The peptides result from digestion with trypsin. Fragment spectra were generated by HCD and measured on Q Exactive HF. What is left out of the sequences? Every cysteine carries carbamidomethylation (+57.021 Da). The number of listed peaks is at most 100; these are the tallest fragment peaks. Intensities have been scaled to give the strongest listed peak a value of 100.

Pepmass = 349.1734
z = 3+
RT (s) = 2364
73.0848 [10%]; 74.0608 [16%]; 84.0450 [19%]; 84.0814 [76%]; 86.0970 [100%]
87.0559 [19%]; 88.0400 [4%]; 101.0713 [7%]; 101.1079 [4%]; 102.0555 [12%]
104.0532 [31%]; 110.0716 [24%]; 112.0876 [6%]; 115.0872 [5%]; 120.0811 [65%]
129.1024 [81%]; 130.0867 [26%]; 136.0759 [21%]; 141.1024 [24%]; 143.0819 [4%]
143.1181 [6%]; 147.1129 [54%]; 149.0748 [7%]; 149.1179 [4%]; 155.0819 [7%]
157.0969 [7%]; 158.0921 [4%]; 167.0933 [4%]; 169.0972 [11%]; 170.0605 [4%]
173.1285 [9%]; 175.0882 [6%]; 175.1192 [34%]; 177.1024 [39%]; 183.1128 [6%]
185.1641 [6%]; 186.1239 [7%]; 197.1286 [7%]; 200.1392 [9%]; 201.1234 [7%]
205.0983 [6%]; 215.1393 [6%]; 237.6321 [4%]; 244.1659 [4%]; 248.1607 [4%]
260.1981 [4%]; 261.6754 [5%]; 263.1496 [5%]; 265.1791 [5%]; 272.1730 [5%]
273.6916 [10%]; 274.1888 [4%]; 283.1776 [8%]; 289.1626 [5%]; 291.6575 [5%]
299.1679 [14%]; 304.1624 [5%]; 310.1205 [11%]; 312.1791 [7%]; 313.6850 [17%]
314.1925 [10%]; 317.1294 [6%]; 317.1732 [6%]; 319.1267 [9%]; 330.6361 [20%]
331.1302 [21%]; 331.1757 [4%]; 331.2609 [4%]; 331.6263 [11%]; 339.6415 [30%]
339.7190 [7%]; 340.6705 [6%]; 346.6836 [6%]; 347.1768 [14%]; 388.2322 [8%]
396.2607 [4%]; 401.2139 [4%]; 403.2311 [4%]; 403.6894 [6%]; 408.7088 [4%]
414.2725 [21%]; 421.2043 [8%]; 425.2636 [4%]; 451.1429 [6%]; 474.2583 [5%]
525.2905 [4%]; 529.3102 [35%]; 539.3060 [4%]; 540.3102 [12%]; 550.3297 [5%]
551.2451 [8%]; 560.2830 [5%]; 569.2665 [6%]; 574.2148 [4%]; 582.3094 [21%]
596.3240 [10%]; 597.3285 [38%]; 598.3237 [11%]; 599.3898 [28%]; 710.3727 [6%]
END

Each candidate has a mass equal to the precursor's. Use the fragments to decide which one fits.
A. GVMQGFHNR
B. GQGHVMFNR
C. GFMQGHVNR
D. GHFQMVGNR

C. Count of matched b and y ions: 3 for A, 2 for B, 10 for C and 2 for D.

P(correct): 0.99
Assignments: immonium Q-NH3 (84.05) | immonium N (87.06) | immonium Q (101.07) | immonium M (104.05) | immonium H (110.07) | immonium R-NH3 (112.09) | immonium F (120.08) | y1-NH3 (158.09) | y1 (175.12) | a2 (177.10) | b2 (205.10) | y4++ (263.15) | y2 (289.16) | y5++ (291.66) | internal MQG (317.13) | y6-NH3++ (347.18) | y3 (388.23) | y7++ (421.20) | y4 (525.29) | y5 (582.31) | y6 (710.37)